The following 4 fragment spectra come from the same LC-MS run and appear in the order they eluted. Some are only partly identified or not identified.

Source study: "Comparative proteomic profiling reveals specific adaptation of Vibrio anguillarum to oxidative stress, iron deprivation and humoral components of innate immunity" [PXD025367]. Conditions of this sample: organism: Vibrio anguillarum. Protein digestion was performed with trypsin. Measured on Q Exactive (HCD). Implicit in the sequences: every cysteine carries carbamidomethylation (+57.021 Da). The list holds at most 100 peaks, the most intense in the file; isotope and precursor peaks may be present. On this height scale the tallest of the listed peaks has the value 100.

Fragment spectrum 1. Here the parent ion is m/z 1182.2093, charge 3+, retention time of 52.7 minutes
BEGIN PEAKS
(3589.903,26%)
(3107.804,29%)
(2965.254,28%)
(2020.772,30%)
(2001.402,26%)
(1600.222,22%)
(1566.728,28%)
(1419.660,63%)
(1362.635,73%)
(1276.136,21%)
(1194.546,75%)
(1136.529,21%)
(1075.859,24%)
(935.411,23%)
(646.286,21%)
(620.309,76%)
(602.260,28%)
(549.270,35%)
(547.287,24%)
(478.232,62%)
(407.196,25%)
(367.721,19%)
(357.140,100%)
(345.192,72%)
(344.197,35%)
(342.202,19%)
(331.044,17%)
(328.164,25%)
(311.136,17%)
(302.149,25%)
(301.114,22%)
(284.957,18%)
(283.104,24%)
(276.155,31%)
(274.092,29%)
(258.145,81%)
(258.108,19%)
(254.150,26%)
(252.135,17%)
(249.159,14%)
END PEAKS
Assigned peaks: 276.155 is y2 | 407.196 is y3 | 478.232 is y4 | 549.270 is y5 | 620.309 is y6 | 1194.546 is y12 | 1362.635 is y14 | 1419.660 is y15 | 1566.728 is y16 | 935.411 is b9 | 258.145 is y2-H2O | 602.260 is b6-H2O | 258.108 is int AEG | 283.104 is int EGN-H2O | 301.114 is int EGN | 302.149 is int FGP | 344.197 is int PVF | 357.140 is int PGSD
Proposed sequence: TTGCSLSEVVNM[Oxidation]DAEGNPVFGPAPGSDAFAAAMEK picked at isotope +1 (prob. 80%); TTGCSLSEVVN[Deamidated]M[Oxidation]DAEGNPVFGPAPGSDAFAAAMEK (prob. 5%)

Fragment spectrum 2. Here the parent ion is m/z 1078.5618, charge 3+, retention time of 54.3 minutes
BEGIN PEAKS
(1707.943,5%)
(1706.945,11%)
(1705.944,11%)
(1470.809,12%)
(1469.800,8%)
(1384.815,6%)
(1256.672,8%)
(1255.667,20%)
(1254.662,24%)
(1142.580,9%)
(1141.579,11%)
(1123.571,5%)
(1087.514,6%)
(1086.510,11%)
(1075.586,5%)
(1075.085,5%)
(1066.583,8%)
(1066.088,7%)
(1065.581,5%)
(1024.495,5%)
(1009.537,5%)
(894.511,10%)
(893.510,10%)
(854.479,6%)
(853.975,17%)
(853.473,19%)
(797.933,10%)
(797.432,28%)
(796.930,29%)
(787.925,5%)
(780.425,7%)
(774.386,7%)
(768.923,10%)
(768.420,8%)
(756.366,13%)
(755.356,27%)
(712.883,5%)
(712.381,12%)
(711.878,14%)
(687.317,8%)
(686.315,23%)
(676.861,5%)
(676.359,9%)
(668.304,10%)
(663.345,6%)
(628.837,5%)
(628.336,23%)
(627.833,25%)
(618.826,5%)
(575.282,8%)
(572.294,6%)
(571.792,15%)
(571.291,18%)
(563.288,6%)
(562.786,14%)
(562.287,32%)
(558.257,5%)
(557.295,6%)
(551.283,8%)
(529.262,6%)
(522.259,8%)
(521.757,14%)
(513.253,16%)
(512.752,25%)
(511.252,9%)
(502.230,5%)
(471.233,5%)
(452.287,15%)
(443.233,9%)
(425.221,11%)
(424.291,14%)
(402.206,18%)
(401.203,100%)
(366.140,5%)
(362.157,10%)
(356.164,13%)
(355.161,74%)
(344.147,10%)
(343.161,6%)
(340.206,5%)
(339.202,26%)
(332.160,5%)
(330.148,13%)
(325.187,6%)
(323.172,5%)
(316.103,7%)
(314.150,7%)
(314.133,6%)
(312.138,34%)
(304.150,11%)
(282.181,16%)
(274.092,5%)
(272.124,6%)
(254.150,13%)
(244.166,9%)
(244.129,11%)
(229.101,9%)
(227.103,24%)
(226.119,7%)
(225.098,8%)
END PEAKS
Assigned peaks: 304.150 is y3 | 401.203 is y4 | 529.262 is y5 | 755.356 is y7 | 1086.510 is y10 | 225.098 is b2 | 362.157 is b3 | 471.233 is b9 2+ | 521.757 is b10 2+ | 1141.579 is b11 | 571.291 is b11 2+ | 1254.662 is b12 | 627.833 is b12 2+ | 676.359 is b13 2+ | 711.878 is b14 2+ | 768.420 is b15 2+ | 796.930 is b16 2+ | 1705.944 is b17 | 853.473 is b17 2+ | 511.252 is y5-H2O | 344.147 is b3-H2O | 1024.495 is b10-H2O | 512.752 is b10-H2O 2+ | 1123.571 is b11-H2O | 562.287 is b11-H2O 2+ | 618.826 is b12-H2O 2+ | 787.925 is b16-H2O 2+ | 1009.537 is b20-NH3 2+ | 1065.581 is b21-H2O 2+ | 226.119 is int PQ | 227.103 is int PE | 229.101 is int PM | 254.150 is int PVG | 282.181 is int LPA | 312.138 is int PMT-H2O | 314.150 is int PSF-H2O | 323.172 is int PPQ | 325.187 is int QPV | 330.148 is int PMT | 332.160 is int PSF | 339.202 is int PALG | 355.161 is int PEQ | 443.233 is int LPMT | 452.287 is int PALGL | 502.230 is int FPEQ | 551.283 is int PEQPV | 558.257 is int PSFPE | 686.315 is int PSFPEQ | 340.206 is int PALG isotope | 356.164 is int PEQ isotope | 402.206 is y4 isotope | 513.253 is b10-H2O 2+ isotope | 522.259 is b10 2+ isotope | 562.786 is b11-H2O 2+ isotope | 563.288 is b11-H2O 2+ 2nd isotope | 571.792 is b11 2+ isotope | 572.294 is b11 2+ 2nd isotope | 628.336 is b12 2+ isotope | 628.837 is b12 2+ 2nd isotope | 676.861 is b13 2+ isotope | 687.317 is int PSFPEQ isotope | 712.381 is b14 2+ isotope | 712.883 is b14 2+ 2nd isotope | 756.366 is y7 isotope | 768.923 is b15 2+ isotope | 797.432 is b16 2+ isotope | 797.933 is b16 2+ 2nd isotope | 853.975 is b17 2+ isotope | 854.479 is b17 2+ 2nd isotope | 1066.088 is b21-H2O 2+ isotope | 1066.583 is b21-H2O 2+ 2nd isotope | 1087.514 is y10 isotope | 1142.580 is b11 isotope | 1255.667 is b12 isotope | 1256.672 is b12 2nd isotope | 1706.945 is b17 isotope | 1707.943 is b17 2nd isotope
Proposed sequence: SHHPPQGTVTVLPALGLPMTLPSFPEQPVGE (prob. 99%)
Molecular formula: C147H229N37O43S
Calculated mass: 3232.6591 Da
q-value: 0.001
Residues the ladder does not order: S1-H2, P4-V9, P18-L21, P22-F24, P25-E26, V29-E31

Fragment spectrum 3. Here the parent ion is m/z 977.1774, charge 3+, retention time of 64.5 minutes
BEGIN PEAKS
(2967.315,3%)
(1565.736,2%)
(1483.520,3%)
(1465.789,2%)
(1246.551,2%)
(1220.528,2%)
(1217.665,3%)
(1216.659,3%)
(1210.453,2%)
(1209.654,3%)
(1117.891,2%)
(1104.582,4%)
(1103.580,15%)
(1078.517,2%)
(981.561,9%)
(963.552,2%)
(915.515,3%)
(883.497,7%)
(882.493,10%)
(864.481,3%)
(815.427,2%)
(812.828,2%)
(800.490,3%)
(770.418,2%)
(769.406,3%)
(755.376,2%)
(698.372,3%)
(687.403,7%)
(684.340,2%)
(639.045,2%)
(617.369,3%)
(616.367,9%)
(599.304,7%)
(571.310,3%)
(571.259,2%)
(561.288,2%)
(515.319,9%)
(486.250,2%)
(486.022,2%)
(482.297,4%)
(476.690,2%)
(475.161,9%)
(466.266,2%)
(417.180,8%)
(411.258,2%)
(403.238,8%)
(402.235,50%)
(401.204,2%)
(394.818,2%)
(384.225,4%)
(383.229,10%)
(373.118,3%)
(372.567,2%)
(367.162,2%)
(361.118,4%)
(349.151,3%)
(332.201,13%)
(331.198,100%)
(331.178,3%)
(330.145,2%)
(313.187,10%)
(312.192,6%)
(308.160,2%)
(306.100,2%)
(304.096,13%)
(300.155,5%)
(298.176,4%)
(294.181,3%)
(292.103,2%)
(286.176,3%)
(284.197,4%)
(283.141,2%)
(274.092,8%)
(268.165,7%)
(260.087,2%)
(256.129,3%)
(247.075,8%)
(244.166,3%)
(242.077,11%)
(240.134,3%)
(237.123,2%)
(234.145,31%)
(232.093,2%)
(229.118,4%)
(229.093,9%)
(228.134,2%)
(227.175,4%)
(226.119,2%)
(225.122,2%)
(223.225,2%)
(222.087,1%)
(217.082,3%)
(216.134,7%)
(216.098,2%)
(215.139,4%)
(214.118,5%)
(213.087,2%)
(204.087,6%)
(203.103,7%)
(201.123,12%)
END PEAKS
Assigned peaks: 234.145 is y2 | 331.198 is y3 | 402.235 is y4 | 515.319 is y5 | 616.367 is y6 | 687.403 is y7 | 800.490 is y8 | 915.515 is y9 | 1103.580 is y11 | 1216.659 is y12 | 298.176 is b3 | 411.258 is b4 | 482.297 is b5 | 698.372 is b7 | 769.406 is b8 | 882.493 is b9 | 981.561 is b10 | 1209.654 is b13 | 216.134 is y2-H2O | 313.187 is y3-H2O | 384.225 is y4-H2O | 864.481 is b9-H2O | 963.552 is b10-H2O | 201.123 is int SI | 214.118 is int VN | 215.139 is int TL | 217.082 is int TD | 227.175 is int IL | 229.093 is int NGG | 229.118 is int DL | 242.077 is int DGS-H2O | 247.075 is int MD | 256.129 is int APS | 260.087 is int DGS | 268.165 is int TLA-H2O | 284.197 is int ALV | 286.176 is int TLA | 294.181 is int PTL-H2O | 300.155 is int DAL | 304.096 is int GMD | 312.192 is int PTL | 361.118 is int GGMD | 383.229 is int PTLA | 401.204 is int LATD | 417.180 is int LGMD | 599.304 is int PTLATD | 332.201 is y3 isotope | 403.238 is y4 isotope | 617.369 is y6 isotope | 883.497 is b9 isotope | 1104.582 is y11 isotope | 1217.665 is y12 isotope
Proposed sequence: VPTLATDALVNGGMDGSILGMDLATLAPSK picked at isotope +1 (prob. 95%)
Molecular formula: C126H214N32O43S2
Calculated mass: 2927.4984 Da
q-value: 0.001
Residues the ladder does not order: V1-T3, T6-D7, N11-G13, M14-I18, G20-M21, S29-K30

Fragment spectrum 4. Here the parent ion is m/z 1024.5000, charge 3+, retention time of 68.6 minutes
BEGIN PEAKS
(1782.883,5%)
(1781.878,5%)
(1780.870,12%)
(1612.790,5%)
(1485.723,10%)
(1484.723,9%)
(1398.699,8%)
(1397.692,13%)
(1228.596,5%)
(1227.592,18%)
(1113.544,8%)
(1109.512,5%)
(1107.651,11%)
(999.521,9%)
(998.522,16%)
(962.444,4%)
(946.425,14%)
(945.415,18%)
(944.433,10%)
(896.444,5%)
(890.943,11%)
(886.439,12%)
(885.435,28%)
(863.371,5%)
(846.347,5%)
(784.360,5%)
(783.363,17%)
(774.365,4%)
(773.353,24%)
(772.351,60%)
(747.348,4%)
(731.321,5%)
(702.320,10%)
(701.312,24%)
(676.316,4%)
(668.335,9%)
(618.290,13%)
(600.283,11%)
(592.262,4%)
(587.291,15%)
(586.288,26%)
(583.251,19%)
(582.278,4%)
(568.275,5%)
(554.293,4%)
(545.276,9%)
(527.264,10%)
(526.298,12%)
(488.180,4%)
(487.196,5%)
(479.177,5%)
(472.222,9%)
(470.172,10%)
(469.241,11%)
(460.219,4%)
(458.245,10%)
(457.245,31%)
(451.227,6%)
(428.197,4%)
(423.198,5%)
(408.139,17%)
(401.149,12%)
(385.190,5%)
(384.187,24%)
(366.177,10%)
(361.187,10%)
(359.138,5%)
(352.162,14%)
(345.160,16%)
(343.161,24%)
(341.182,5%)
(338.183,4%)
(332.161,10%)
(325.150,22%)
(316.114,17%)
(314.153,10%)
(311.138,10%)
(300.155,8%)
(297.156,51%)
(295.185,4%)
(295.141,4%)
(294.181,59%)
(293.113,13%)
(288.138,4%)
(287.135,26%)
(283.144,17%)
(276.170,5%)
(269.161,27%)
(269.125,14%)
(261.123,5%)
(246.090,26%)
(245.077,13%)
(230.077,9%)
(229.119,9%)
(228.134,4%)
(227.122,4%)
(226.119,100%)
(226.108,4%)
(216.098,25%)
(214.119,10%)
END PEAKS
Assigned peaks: 294.181 is y2 | 457.245 is y3 | 586.288 is y4 | 701.312 is y5 | 772.351 is y6 | 885.435 is y7 | 998.522 is y8 | 1113.544 is y9 | 1227.592 is y10 | 1397.692 is y12 | 1484.723 is y13 | 1612.790 is y15 | 216.098 is b2 | 287.135 is b3 | 618.290 is b6 | 863.371 is b8 | 962.444 is b9 | 1109.512 is b10 | 276.170 is y2-H2O | 568.275 is y4-H2O | 269.125 is b3-H2O | 401.149 is b4-NH3 | 487.196 is b5-H2O | 488.180 is b5-NH3 | 600.283 is b6-H2O | 731.321 is b7-H2O | 846.347 is b8-NH3 | 944.433 is b9-H2O | 945.415 is b9-NH3 | 300.155 is int IAD | 314.153 is int MSI-H2O | 316.114 is int ADE | 332.161 is int MSI | 343.161 is int LND | 345.160 is int MNV | 361.187 is int NVF | 408.139 is int DEY | 458.245 is int IMNV | 479.177 is int ADEY | 288.138 is b3 isotope | 295.185 is y2 isotope | 587.291 is y4 isotope | 702.320 is y5 isotope | 773.353 is y6 isotope | 886.439 is y7 isotope | 946.425 is b9-NH3 isotope | 999.521 is y8 isotope | 1228.596 is y10 isotope | 1398.699 is y12 isotope | 1485.723 is y13 isotope
Proposed sequence: QSAMSIMNVFYP[Oxidation]AGASGLNDLIADEYFK picked at isotope +3 (prob. 90%)
Molecular formula: C137H206N32O44S2
Calculated mass: 3067.4307 Da
Residues the ladder does not order: Q1-S2, M4-I6, M7-N8, Y11-A13, G14-A15, G17-L18, F27-K28